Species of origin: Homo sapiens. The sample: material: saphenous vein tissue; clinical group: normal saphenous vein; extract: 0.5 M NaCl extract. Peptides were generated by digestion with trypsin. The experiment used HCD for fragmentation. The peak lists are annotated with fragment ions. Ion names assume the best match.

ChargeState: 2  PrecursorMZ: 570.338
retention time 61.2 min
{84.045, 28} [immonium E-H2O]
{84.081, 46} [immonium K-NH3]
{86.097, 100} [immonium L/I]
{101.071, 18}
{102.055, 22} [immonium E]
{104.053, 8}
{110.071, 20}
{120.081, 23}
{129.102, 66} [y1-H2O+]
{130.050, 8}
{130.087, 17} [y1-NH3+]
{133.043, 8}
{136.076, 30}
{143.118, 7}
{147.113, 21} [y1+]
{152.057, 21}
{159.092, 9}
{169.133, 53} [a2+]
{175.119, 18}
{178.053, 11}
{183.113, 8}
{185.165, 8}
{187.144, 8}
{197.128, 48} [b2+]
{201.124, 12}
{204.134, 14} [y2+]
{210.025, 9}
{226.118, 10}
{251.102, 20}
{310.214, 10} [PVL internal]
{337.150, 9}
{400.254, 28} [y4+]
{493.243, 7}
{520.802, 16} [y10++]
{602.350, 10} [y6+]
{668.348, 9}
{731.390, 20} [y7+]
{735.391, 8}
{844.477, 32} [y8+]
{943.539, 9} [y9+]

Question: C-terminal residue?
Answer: Lysine, symbol K.

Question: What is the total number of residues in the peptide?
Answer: Length: 11 residues.

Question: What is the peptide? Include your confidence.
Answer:
1) VPVLETTPVGK - 99%

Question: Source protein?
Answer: Versican core protein (VCAN, P13611), residues 1087 to 1097.